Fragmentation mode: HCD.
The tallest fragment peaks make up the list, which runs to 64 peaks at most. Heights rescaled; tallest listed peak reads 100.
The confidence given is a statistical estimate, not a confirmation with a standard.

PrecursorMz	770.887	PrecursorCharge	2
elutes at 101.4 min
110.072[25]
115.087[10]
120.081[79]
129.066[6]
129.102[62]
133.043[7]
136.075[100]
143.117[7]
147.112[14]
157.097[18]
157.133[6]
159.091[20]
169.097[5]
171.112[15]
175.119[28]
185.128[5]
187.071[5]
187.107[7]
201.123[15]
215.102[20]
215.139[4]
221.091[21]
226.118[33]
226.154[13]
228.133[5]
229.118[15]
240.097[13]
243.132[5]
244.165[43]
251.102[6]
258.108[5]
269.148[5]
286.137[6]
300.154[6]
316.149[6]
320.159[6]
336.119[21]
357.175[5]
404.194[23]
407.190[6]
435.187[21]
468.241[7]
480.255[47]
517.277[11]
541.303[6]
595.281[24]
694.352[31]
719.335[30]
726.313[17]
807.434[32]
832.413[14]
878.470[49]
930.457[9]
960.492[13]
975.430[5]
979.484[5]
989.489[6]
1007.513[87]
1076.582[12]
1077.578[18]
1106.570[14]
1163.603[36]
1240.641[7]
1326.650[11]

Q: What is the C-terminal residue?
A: Arginine, symbol R.

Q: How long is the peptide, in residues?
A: 14 amino acid residues.

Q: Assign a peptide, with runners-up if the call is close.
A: VDYGVEALVDAFSR 99%

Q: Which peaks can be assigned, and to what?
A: 120.081 F immonium, 129.102 internal GV-CO, 136.075 Y immonium, 157.097 internal GV, 157.133 internal AL-CO, 175.119 y1+, 185.128 internal AL, 187.071 internal DA, 187.107 a2+, 201.123 internal VE-CO, 215.102 b2+, 221.091 internal YG, 229.118 internal VE, 286.137 internal GVE, 300.154 internal VEA, 320.159 internal YGV, 336.119 internal DYG, 357.175 internal GVEA, 407.190 a4+, 435.187 b4+, 480.255 y4+, 595.281 y5+, 694.352 y6+, 807.434 y7+, 878.470 y8+, 1007.513 y9+, 1163.603 y11+

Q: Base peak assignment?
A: The ion Y immonium gives the peak at m/z 136.075; it corresponds to the immonium ion of tyrosine.

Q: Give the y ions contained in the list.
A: y1, y4, y5, y6, y7, y8, y9 and y11.

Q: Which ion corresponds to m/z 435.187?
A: m/z 435.187, ion b4+, the first 4 residues (VDYG), charge 1+.